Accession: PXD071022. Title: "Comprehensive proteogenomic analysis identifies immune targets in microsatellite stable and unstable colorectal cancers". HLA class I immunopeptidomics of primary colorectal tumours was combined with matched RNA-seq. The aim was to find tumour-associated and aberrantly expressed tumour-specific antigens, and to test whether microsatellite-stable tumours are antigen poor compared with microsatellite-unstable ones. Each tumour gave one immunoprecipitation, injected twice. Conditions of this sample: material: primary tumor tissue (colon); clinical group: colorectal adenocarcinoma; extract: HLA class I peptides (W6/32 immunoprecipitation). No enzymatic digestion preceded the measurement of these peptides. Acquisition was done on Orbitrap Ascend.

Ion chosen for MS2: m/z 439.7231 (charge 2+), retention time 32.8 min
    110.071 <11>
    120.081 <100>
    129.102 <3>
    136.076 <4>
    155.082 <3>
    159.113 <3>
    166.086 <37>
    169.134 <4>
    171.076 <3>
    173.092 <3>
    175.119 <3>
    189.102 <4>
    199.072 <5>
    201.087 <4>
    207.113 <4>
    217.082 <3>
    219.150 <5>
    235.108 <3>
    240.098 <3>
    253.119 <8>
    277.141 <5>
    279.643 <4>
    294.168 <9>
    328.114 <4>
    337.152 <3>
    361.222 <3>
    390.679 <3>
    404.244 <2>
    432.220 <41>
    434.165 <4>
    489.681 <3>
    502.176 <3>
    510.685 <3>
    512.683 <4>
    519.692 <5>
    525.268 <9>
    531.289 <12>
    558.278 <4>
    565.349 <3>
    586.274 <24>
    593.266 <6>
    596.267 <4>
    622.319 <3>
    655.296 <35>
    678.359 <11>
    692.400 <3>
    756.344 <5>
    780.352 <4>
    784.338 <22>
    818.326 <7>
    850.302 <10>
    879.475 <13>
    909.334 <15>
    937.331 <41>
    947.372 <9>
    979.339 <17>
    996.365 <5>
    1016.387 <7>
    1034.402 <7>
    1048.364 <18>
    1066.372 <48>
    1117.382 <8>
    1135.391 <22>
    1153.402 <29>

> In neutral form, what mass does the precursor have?
That works out to 877.432 Da: (m/z − 1.00728) × 2.

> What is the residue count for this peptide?
Peptide length = 8 residues.

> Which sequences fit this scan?
EAFVGAER [probable]

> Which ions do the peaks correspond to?
Imm-F 120.081, a2 173.092, y1 175.119, b2 201.087, y4 432.220, y5 531.289, y6 678.359

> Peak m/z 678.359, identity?
m/z 678.359 = y6; the last 6 residues (FVGAER), charge 1+.

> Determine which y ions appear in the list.
y1, y4, y5 and y6.

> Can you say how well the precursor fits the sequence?
Calculated m/z 439.7220 implies an error of +2.6 ppm.